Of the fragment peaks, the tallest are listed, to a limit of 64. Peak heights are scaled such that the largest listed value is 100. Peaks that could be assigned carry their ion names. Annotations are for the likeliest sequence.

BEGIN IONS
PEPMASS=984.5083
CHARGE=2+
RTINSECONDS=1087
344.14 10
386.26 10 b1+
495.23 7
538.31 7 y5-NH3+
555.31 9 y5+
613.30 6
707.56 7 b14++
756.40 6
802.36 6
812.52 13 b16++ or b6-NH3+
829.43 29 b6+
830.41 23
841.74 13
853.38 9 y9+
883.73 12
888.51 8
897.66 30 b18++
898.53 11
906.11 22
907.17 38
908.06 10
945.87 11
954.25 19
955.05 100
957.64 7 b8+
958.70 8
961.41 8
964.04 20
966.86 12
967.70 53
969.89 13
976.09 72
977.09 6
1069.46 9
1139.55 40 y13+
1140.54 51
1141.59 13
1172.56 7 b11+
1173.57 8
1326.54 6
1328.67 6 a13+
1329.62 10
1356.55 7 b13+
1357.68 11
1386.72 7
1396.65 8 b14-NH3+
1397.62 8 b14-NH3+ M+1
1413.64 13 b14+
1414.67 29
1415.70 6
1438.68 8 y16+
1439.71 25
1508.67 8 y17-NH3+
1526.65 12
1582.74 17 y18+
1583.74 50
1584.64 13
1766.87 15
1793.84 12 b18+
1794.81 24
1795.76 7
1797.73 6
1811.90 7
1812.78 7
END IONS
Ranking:
1) (tmt)-RGSP(ox)GEAGSAGP(ox)AGPP(ox)GLR (70%)
2) (tmt)-RGSP(ox)GEAGSAGP(ox)AGP(ox)PGLR (5%)
Same sequence; the site is what is uncertain.
Neutral mass: 1967.002 Da

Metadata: Organism(s): Mus musculus. The digest was prepared with trypsin. Spectra were acquired by CID fragmentation; the instrument was Orbitrap Fusion Lumos. Fragment m/z values are accurate only to about 0.5.